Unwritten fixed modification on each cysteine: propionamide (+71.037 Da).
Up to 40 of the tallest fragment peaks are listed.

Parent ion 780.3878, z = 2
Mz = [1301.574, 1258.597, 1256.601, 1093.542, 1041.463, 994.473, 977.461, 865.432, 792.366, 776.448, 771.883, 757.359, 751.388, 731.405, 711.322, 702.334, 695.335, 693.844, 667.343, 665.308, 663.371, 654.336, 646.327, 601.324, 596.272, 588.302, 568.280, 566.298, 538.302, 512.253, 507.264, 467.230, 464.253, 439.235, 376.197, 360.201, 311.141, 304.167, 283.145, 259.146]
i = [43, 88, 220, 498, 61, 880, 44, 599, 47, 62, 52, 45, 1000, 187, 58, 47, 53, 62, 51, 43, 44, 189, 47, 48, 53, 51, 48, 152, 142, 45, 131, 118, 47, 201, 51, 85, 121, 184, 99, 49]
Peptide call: GVFYVENPFFGQR (prob. 0.99)
Molecular formula: C75H102N18O19
Theoretical neutral mass: 1558.7569 Da
Error: +2.7 ppm
Explained intensity: 82%
Bonds covered: 9 of 12
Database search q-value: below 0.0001
Organism: Homo sapiens
Neutral mass: 1558.761 Da
Fragment ions:
360.20  y3
507.26  y4
654.34  y5
751.39  y6
376.20  y6(2+)
865.43  y7
994.47  y8
1093.54  y9
1256.60  y10
702.33  y11(2+)
304.17  b3
467.23  b4
566.30  b5
695.34  b6
977.46  y8-NH3
792.37  b7-NH3
439.24  a4
538.30  a5
667.34  a6
771.88  parent-NH3(2+)
283.15  internal-FY-CO
311.14  internal-FY

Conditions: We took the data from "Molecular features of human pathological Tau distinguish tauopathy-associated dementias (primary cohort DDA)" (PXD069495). Sample origin: Homo sapiens. Digestion was done with trypsin. Note that the instrument was timsTOF Pro.